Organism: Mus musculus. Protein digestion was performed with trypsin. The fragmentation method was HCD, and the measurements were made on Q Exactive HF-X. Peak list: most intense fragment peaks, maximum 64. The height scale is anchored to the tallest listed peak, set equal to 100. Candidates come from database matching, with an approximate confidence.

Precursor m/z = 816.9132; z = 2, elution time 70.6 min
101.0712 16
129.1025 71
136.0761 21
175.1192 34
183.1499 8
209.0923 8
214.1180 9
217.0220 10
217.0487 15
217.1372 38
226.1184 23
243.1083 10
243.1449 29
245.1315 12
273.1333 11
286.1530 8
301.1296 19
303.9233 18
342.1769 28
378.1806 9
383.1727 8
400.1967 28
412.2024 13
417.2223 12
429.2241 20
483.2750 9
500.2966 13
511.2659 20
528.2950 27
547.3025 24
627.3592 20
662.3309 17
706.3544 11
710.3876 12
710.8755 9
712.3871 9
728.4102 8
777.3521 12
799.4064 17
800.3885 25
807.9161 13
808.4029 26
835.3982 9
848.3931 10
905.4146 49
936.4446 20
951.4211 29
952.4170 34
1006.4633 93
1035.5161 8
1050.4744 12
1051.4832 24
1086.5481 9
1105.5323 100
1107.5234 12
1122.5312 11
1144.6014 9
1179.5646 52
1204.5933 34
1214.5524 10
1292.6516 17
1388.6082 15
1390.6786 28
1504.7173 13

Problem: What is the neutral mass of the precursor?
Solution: The neutral mass is 1631.812 Da, from (m/z − 1.00728) × 2.

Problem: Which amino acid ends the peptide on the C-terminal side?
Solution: R, that is, arginine.

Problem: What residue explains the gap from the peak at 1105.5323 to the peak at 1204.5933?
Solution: The spacing comes out at 99.0610. That corresponds to valine (V), residue mass 99.0684.

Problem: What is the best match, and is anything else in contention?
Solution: {"KNWVVTGADDMQIR": "99%"}

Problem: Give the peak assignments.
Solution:
175.12 y1
547.30 y4
662.33 y5
777.35 y6
848.39 y7
905.41 y8
1006.46 y9
1105.53 y10
1204.59 y11
1390.68 y12
1504.72 y13
243.14 b2
429.22 b3
528.30 b4
627.36 b5
728.41 b6
226.12 b2-17
412.20 b3-17
511.27 b4-17
500.30 a4
808.40 p-17(2+)
273.13 int(NW-28)
286.15 int(WV)
301.13 int(NW)
400.20 int(NWV)
101.07 immonium Q

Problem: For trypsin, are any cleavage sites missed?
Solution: 1 in total, after K1.

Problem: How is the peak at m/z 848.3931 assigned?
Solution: m/z 848.3931 represents y7, namely the last 7 residues (ADDMQIR), charge 1+.

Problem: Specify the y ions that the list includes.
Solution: y1, y4, y5, y6, y7, y8, y9, y10, y11, y12 and y13.

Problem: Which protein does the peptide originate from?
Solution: Coatomer subunit beta' (Copb2, O55029), residues 69 to 82.